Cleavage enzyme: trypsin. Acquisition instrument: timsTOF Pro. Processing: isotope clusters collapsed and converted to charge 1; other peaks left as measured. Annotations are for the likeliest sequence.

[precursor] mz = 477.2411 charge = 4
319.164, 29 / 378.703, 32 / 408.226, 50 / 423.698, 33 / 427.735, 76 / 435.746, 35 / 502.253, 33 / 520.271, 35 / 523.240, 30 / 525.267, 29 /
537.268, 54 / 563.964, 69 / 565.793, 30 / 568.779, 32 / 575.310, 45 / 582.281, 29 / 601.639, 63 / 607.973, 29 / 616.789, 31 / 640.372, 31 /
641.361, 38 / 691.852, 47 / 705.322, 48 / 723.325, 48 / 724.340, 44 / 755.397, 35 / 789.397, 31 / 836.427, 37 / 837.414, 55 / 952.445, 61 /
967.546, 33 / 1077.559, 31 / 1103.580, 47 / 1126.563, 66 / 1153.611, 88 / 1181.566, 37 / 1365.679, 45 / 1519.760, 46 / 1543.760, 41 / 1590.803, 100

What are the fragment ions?
y3 = 408.226 | y4 = 537.268 | y6 = 723.325 | y7 = 836.427 | y11^2 = 691.852 | y12 = 1519.760 | y13 = 1590.803 | y14^3 = 563.964 | y6-H2O = 705.322 | y11-NH3 = 1365.679

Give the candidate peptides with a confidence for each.
SEVAHRFKDLGEENFK [0.99]

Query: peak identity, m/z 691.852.
It is y11^2 at m/z 691.852: the last 11 residues (RFKDLGEENFK), charge 2+.

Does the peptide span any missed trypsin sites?
2, on the C-terminal side of R6 and K8.

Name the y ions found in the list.
y3, y4, y6, y7, y11, y12, y13 and y14.

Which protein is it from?
Albumin (ALB, P02768), residues 29 to 44.